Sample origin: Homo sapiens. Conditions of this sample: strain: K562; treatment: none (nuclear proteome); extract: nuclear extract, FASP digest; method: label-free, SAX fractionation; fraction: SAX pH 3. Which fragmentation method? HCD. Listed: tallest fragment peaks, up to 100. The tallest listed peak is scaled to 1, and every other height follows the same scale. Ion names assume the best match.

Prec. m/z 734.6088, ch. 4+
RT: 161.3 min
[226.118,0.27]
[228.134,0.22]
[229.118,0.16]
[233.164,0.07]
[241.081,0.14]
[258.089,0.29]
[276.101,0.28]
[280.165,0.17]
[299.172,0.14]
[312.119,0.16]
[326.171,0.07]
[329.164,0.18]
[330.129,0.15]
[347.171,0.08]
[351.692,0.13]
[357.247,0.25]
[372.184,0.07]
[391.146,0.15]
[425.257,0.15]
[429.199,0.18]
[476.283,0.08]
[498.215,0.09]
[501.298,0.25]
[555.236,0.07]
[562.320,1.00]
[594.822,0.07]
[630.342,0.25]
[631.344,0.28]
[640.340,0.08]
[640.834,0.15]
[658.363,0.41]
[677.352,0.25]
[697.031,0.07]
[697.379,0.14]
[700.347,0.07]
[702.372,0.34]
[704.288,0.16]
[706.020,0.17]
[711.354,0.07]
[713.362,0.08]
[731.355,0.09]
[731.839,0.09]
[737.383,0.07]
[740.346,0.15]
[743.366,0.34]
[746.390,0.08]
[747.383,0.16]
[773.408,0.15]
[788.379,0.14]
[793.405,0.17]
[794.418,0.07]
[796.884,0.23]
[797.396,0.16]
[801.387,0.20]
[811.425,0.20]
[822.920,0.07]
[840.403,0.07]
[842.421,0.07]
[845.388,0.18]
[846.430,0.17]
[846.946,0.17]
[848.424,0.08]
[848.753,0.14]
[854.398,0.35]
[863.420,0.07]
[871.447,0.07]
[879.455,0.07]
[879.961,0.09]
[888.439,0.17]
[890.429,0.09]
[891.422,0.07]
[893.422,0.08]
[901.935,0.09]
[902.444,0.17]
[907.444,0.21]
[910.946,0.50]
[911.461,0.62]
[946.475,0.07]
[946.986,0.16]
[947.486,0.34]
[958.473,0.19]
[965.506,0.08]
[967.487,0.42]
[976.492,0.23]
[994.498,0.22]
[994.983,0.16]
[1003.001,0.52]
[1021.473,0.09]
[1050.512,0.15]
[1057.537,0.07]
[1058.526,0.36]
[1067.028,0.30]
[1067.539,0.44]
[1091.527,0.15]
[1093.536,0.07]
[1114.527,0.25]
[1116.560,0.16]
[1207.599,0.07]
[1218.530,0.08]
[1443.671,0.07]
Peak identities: y4 562.320, y17^2 1003.001, y15^2 910.946, y16^2 967.487, y18-NH3^2 1058.526, y14^2 854.398, y18^2 1067.028, b3-H2O 258.089, b3 276.101, y5 677.352, y13^2 796.884, y8 976.492, y17-NH3^2 994.498, y8-H2O 958.473, y7-H2O 845.388, int(VEEA) 429.199, y15-NH3^2 902.444, y19^2 1116.560, b7 704.288, int(EEA-H2O) 312.119, b15^2 797.396, int(EEA) 330.129, y9 1091.527, y3 425.257, y12^2 740.346, y6-H2O 788.379, int(AVQ) 299.172, y12-NH3^2 731.839, y12-H2O^2 731.355, y15-H2O^2 901.935, y21-H2O^2 1207.599, y7 863.420, y8^3 326.171
Possible sequences:
- MGSVEEAVQALIDLHNHDLGEN(deam)HHLR [almost certain]
Mods: deamidation on N22
Molecular formula: C124H195N39O42S
Calculated monoisotopic mass: 2934.4043 Da
Mass error: +0.6 ppm
Cleavages seen: 16 of 25
Protein: Polypyrimidine tract-binding protein 1 (PTBP1, P26599)
Location: 524-549
Species: Homo sapiens
Precursor neutral mass: 2934.406 Da
Order not fixed by the main ion series: M1-S3, V4-A7, N16-H17, G20-E21, H24-R26